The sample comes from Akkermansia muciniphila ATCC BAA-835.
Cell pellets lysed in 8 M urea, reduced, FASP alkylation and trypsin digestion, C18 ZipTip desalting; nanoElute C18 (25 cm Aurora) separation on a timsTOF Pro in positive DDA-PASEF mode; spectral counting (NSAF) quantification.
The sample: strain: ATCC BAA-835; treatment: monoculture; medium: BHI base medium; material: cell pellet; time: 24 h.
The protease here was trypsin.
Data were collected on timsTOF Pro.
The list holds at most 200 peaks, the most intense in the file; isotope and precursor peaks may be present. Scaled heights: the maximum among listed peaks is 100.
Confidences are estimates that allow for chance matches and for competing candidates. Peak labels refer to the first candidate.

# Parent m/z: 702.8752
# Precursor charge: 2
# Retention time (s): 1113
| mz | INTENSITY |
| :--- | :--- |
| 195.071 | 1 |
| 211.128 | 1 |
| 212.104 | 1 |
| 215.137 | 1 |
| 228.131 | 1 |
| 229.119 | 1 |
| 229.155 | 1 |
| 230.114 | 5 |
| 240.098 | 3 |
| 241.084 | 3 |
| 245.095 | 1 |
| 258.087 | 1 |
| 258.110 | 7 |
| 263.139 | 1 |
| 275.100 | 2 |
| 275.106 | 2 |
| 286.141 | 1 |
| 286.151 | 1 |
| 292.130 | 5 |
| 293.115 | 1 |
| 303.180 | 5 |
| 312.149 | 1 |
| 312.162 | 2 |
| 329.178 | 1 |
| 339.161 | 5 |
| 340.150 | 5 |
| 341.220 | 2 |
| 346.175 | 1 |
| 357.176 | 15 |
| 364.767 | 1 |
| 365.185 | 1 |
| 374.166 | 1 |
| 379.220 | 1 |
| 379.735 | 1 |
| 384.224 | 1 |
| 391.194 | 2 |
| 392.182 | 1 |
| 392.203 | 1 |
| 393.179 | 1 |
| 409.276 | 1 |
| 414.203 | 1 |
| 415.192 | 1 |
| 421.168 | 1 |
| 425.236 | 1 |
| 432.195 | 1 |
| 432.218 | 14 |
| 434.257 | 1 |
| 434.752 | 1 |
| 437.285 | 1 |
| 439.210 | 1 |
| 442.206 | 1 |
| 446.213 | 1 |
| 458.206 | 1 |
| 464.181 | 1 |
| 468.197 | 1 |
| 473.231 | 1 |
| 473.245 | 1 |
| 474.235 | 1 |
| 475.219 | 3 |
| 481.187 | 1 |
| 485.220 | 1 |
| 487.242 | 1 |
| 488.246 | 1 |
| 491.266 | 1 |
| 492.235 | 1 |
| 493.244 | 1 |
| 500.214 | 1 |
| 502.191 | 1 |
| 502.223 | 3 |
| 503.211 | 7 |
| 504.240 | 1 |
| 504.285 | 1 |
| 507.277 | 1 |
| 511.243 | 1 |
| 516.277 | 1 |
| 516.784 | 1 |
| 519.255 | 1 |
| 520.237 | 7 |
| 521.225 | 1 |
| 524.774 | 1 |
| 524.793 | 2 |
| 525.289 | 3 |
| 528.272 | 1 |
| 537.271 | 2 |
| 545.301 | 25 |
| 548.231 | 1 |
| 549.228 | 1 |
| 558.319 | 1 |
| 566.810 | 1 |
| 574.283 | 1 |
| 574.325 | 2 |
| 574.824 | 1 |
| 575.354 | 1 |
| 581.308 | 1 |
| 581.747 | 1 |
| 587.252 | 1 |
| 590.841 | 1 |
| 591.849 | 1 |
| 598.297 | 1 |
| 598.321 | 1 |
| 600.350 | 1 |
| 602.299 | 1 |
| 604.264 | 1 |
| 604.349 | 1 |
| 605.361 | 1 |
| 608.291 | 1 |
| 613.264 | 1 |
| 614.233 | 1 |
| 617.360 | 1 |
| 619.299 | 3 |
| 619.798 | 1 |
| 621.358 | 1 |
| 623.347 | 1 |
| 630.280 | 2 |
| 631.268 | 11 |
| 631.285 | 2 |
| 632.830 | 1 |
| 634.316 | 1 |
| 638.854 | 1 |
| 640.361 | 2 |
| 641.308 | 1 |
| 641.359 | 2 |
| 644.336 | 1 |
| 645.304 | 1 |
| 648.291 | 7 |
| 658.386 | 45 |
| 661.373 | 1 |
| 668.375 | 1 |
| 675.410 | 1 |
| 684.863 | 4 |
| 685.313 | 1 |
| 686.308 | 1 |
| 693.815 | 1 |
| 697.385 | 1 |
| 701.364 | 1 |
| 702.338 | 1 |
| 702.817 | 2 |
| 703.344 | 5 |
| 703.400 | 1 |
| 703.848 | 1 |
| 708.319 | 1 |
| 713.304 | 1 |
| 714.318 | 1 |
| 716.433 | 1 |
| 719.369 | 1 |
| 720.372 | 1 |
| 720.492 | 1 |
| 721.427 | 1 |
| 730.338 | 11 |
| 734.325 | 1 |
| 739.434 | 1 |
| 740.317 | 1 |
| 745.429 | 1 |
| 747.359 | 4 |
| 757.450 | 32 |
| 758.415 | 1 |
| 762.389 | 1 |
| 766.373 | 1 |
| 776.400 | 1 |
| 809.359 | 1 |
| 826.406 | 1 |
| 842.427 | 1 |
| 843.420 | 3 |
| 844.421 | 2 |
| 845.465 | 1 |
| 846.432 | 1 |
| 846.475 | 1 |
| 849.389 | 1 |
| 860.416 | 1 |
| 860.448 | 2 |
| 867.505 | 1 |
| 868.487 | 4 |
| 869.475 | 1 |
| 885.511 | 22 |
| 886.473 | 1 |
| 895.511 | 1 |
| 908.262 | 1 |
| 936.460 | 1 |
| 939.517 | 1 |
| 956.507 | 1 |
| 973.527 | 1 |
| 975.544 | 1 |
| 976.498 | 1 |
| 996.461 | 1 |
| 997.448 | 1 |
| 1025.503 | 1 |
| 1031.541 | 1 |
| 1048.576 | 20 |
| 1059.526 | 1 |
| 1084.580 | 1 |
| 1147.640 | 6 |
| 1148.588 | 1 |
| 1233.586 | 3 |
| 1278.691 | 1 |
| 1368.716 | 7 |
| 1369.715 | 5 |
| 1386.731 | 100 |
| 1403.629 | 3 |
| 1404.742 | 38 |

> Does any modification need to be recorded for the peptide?
No, there is none to report.

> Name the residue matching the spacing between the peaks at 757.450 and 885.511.
The observed gap, 128.061, agrees with the residue mass of glutamine (Q), 128.059.

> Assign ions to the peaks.
y_2 at 303.180; y_3 at 432.218; y_4 at 545.301; y_5 at 658.386; y_6 at 757.450; y_7 at 885.511; y_8 at 1048.576; y_8 2+ at 524.793; y_9 at 1147.640; y_9 2+ at 574.325; y_10 2+ at 638.854; b_2 at 258.110; b_3 at 357.176; b_4 at 520.237; b_5 at 648.291; b_6 at 747.359; b_7 at 860.448; b_8 at 973.527; y_2-NH3 at 286.151; y_3-H2O at 414.203; y_3-NH3 at 415.192; y_4-NH3 at 528.272; y_6-H2O at 739.434; y_7-H2O at 867.505; y_7-NH3 at 868.487; y_7-H2O 2+ at 434.257; y_7-NH3 2+ at 434.752; y_8-NH3 at 1031.541; y_8-NH3 2+ at 516.277; b_2-H2O at 240.098; b_2-NH3 at 241.084; b_3-H2O at 339.161; b_3-NH3 at 340.150; b_4-H2O at 502.223; b_4-NH3 at 503.211; b_5-H2O at 630.280; b_5-NH3 at 631.268; b_6-NH3 at 730.338; b_7-H2O at 842.427; b_7-NH3 at 843.420; b_8-NH3 at 956.507; a_2 at 230.114; a_3 at 329.178; a_6 at 719.369; p at 1404.742; int. QV at 228.131; int. EV at 229.119; int. VY at 263.139; int. YQ at 292.130; int. QVL at 341.220; int. EVY-H2O at 374.166; int. VYQ at 391.194; int. EVY at 392.182; y_9 2+ iso1 at 574.824; b_7-NH3 iso1 at 844.421

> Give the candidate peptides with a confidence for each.
QEVYQVLLEQR - very strong, 99%

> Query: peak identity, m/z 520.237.
The peak at m/z 520.237 comes from b_4, that is, the first 4 residues (QEVY), charge 1+.

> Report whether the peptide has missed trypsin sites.
No site was missed.

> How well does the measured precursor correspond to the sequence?
The calculated m/z comes out at 702.8777, for an error of -3.6 ppm.